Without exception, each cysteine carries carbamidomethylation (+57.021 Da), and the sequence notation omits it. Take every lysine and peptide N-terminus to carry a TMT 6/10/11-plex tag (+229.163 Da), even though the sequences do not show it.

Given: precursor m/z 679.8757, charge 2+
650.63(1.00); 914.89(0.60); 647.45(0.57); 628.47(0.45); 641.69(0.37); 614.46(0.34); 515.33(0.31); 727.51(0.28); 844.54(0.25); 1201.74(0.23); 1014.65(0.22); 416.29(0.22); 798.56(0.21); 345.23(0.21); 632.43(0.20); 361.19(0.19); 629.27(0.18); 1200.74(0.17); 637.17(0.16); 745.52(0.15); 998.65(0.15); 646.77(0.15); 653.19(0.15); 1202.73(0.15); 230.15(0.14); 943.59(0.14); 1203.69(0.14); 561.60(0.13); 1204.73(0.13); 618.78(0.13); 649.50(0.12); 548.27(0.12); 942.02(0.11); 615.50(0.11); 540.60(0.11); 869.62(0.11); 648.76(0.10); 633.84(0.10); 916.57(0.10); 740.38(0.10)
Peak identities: 614.46 [b4], 515.33 [b3], 727.51 [b5], 844.54 [y8], 1014.65 [y10], 416.29 [b2], 798.56 [b6], 345.23 [b1], 632.43 [y6], 361.19 [y3], 745.52 [y7], 998.65 [b8], 943.59 [y9], 615.50 [b4 13C], 869.62 [b7]
Sequence: DAVVLAAEGER
P(correct): 0.99
Modifications: only the fixed ones
Chemical formula: C55[13C]4H100N15[15N]O20
Monoisotopic mass: 1357.7404 Da
Precursor error: -2.6 ppm
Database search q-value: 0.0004
Species: Pelagomonas calceolata
Precursor neutral mass: 1357.737 Da

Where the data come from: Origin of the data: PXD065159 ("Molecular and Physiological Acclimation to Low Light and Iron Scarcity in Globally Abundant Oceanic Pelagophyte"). The sample was obtained from Pelagomonas calceolata. Sample conditions: strain: CCMP1756; material: cells; medium: Aquil synthetic seawater; mixed conditions: iron replete, deplete and resupply at high and low light, day and night, plus pooled reference; fraction: 9. Proteins were cut into peptides with trypsin. Measured on LTQ Orbitrap Velos (CID). Low-resolution MS/MS; allow 0.5 m/z on fragment masses.